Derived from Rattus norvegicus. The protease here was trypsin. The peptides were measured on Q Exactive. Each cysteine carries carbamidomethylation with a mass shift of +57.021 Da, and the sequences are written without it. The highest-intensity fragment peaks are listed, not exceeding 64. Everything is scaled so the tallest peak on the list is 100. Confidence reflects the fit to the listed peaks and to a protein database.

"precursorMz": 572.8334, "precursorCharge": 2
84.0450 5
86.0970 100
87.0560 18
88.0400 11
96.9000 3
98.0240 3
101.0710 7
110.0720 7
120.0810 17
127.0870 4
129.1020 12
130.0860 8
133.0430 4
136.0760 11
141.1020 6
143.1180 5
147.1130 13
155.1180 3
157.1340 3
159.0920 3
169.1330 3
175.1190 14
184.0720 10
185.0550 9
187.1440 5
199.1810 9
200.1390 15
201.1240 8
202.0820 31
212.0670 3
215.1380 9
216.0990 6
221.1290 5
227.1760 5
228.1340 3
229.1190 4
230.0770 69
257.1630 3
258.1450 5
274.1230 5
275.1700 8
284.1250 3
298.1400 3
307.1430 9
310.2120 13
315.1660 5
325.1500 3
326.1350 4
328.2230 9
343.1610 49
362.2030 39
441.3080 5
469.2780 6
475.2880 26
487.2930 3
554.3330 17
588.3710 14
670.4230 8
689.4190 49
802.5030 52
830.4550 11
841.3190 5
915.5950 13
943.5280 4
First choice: NDIITIISQK, probability 0.99
Elemental formula: C50H89N13O17
Theoretical neutral mass: 1143.6499 Da
Mass error: +2.0 ppm
Explained intensity: 76%
Bonds covered: 8 of 9
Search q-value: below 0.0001
Protein match: Small G protein signaling modulator 3 (Sgsm3, Q6P6R7)
Protein positions: 503-512
Precursor neutral mass: 1143.652 Da
Stretches of unproven order: N1-D2
Fragment assignments:
84.0450 5 Q-NH3 immonium
86.0970 100 L/I immonium
87.0560 18 a1+
88.0400 11 D immonium
96.9000 3 unknown
98.0240 3 unknown
101.0710 7 Q immonium
110.0720 7 unknown
120.0810 17 unknown
127.0870 4 unknown
129.1020 12 y1-H2O+
130.0860 8 y1-NH3+
133.0430 4 unknown
136.0760 11 unknown
141.1020 6 unknown
143.1180 5 unknown
147.1130 13 y1+
155.1180 3 unknown
157.1340 3 unknown
159.0920 3 unknown
169.1330 3 unknown
175.1190 14 unknown
184.0720 10 unknown
185.0550 9 unknown
187.1440 5 int. IT-CO
199.1810 9 int. II-CO
200.1390 15 unknown
201.1240 8 int. IS
202.0820 31 a2+
212.0670 3 b2-H2O+
215.1380 9 int. IT
216.0990 6 int. SQ
221.1290 5 unknown
227.1760 5 int. II
228.1340 3 unknown
229.1190 4 int. DI
230.0770 69 b2+
257.1630 3 y2-H2O+
258.1450 5 y2-NH3+
274.1230 5 unknown
275.1700 8 y2+
284.1250 3 unknown
298.1400 3 unknown
307.1430 9 unknown
310.2120 13 int. IIT-H2O
315.1660 5 a3+
325.1500 3 b3-H2O+
326.1350 4 b3-NH3+
328.2230 9 int. IIT
343.1610 49 b3+
362.2030 39 y3+
441.3080 5 int. IITI
469.2780 6 unknown
475.2880 26 y4+
487.2930 3 unknown
554.3330 17 unknown
588.3710 14 y5+
670.4230 8 unknown
689.4190 49 y6+
802.5030 52 y7+
830.4550 11 unknown
841.3190 5 unknown
915.5950 13 y8+
943.5280 4 unknown